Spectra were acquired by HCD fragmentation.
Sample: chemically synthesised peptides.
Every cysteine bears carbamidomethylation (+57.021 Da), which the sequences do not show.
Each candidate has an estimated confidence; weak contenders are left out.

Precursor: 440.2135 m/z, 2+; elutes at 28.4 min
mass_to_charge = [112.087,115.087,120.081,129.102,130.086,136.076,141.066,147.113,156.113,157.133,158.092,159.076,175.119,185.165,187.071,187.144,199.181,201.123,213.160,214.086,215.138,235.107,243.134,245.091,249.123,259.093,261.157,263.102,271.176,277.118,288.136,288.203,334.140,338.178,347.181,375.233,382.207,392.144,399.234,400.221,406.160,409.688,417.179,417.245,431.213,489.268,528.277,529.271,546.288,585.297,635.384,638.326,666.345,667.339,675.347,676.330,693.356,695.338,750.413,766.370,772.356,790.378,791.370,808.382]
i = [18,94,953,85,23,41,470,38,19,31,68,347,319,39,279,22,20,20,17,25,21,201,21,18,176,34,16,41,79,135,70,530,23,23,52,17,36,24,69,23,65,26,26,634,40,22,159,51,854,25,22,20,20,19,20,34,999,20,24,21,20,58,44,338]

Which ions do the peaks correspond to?
y5 = 693.356 | immonium F = 120.081 | y4 = 546.288 | y3 = 417.245 | y2 = 288.203 | a2 = 159.076 | y6 = 808.382 | y1 = 175.119 | b2 = 187.071 | internal DF-28 = 235.107 | internal FE-28 = 249.123 | y4-18 = 528.277 | internal FE = 277.118 | y2-17 = 271.176 | y3-18 = 399.234 | y1-17 = 158.092 | internal FEE = 406.160 | y6-18 = 790.378 | y5^2 = 347.181 | internal DF = 263.102 | parent-18^2 = 431.213 | y5-17 = 676.330 | internal EE = 259.093 | internal DFE = 392.144 | y3-17 = 400.221 | b3 = 334.140 | y5-18^2 = 338.178 | internal EL = 243.134 | internal EL-28 = 215.138 | y5-18 = 675.347 | immonium R-17 = 112.087

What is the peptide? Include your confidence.
ADFEELR
Assignment confidence: secure, 99%

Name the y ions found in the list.
y1, y2, y3, y4, y5 and y6.